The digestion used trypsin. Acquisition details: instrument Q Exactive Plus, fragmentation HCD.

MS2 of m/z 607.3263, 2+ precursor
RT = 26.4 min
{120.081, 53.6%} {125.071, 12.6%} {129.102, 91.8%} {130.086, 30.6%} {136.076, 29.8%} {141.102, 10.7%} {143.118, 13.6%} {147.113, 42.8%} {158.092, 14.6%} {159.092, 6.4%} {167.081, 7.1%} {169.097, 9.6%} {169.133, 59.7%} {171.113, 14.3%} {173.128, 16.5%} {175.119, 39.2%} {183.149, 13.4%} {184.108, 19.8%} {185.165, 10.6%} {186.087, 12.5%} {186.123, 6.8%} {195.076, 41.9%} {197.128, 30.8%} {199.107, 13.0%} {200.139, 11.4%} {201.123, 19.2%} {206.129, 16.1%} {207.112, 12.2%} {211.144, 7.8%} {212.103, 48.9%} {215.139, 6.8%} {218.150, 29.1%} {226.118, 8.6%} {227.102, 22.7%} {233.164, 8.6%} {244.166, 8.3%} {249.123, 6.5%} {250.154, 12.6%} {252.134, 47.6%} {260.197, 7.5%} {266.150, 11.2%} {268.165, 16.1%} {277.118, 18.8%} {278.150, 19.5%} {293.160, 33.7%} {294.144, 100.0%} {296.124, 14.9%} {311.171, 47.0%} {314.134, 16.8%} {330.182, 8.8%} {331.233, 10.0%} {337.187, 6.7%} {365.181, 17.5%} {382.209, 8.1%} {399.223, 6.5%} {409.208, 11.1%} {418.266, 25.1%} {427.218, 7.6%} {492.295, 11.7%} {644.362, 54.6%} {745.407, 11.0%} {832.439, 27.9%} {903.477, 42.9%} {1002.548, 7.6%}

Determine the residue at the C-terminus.
Lysine, symbol K.

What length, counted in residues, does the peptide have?
Its length is 12 residues.

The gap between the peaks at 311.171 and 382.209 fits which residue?
The match is alanine (A): gap 71.038, residue mass 71.037.

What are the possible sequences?
NPVASTPESIAK (confidence 99%)

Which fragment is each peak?
y1-H2O 129.102, y1-NH3 130.086, int(VA-CO) 143.118, y1 147.113, int(PV-CO) 169.133, int(VA) 171.113, a2 184.108, b2-NH3 195.076, int(PV) 197.128, int(TP) 199.107, y2-H2O 200.139, y2-NH3 201.123, b2 212.103, y2 218.150, int(PE) 227.102, int(PVA) 268.165, b3-H2O 293.160, b3-NH3 294.144, int(PES-H2O) 296.124, b3 311.171, int(PES) 314.134, y3 331.233, b4-NH3 365.181, b4 382.209, y4 418.266, int(PESI) 427.218, y6 644.362, y7 745.407, y8 832.439, y9 903.477, y10 1002.548

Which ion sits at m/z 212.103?
What appears at m/z 212.103 is b2, namely the first 2 residues (NP), charge 1+.

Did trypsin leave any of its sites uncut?
None present.

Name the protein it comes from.
Cytochrome c domain-containing protein (NSPZN2_30019, A0ABM8RDW4, Nitrospira defluvii), residues 47 to 58; it is shared, with other genes numbering 1.

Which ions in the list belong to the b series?
b2, b3 and b4.